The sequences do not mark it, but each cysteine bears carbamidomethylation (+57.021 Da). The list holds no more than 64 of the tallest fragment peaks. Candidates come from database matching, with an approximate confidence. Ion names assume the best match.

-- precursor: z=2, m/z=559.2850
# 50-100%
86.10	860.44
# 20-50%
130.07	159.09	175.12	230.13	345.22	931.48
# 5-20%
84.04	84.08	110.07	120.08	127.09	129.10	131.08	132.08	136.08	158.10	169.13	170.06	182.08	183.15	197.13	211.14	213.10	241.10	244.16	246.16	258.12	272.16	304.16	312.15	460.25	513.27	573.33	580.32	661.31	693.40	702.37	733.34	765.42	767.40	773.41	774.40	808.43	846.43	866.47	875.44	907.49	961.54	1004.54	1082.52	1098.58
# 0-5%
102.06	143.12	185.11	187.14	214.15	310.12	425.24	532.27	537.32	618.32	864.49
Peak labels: y1+ (175.12), y3+ (345.22), y4+ (460.25), y5+ (573.33), y6+ (702.37), y7+ (773.41), y8+ (860.44), y9+ (931.48), b2+ (258.12), a2+ (230.13), E-H2O immonium (84.04), L/I immonium (86.10), E immonium (102.06), W immonium (159.09)
Peptide call: WASAELDGIR - 99%
Modifications: none
Formula: C49H76N14O16
Monoisotopic mass: 1116.5564 Da
Precursor error: -0.8 ppm
Matched intensity: 47%
Bond coverage: 8 of 9
Neutral mass: 1116.555 Da
Residues the ladder does not order: G8-I9

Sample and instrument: The origin of the sample is Pseudomonas aeruginosa BWHPSA046. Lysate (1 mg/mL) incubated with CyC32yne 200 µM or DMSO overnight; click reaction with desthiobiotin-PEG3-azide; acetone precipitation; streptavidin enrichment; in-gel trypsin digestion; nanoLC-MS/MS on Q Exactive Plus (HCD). The sample: strain: PAO1; material: total cell lysate; extract: streptavidin enrichment of desthiobiotin-clicked proteins. The digesting enzyme was trypsin. Acquisition instrument: Q Exactive Plus. Processing: isotope clusters collapsed and converted to charge 1; other peaks left as measured.